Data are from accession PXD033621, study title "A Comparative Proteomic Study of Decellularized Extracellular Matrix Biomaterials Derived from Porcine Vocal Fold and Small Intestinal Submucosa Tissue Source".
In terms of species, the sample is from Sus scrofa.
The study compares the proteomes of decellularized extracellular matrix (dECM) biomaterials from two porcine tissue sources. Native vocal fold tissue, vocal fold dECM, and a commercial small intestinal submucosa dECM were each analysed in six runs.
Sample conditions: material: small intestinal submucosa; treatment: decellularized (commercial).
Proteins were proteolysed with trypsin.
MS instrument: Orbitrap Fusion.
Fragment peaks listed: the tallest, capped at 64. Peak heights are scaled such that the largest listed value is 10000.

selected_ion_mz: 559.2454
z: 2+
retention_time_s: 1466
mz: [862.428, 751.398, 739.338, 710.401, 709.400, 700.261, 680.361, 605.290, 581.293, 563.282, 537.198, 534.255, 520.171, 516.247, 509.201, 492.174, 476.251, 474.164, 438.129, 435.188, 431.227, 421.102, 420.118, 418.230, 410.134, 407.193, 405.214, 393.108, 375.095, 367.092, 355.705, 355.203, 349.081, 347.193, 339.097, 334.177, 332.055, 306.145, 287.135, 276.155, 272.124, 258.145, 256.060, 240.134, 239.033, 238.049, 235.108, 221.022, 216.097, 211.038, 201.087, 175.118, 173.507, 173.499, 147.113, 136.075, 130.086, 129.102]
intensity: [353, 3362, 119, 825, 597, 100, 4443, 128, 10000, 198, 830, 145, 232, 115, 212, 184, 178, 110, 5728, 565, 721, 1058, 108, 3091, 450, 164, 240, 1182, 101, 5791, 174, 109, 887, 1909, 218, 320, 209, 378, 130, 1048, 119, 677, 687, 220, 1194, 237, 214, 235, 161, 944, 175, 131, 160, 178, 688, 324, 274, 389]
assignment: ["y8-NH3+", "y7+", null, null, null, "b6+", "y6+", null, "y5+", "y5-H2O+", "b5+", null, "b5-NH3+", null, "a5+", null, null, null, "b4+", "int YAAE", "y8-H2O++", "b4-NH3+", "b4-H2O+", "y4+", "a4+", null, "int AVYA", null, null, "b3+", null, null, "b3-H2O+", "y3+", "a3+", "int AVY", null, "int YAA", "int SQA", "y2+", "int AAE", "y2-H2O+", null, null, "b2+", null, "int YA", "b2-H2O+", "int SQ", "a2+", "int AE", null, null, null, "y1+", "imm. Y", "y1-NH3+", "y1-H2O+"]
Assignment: C(+47.98)SQAVYAAEK
Est. probability: 85%
Modified residues: trioxidation on C1 | Elemental formula: C45H72N12O19S | Calculated mass: 1116.4757 Da | Bond coverage: 8 of 9 | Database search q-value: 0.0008 | Order not shown by the fragments: C1-S2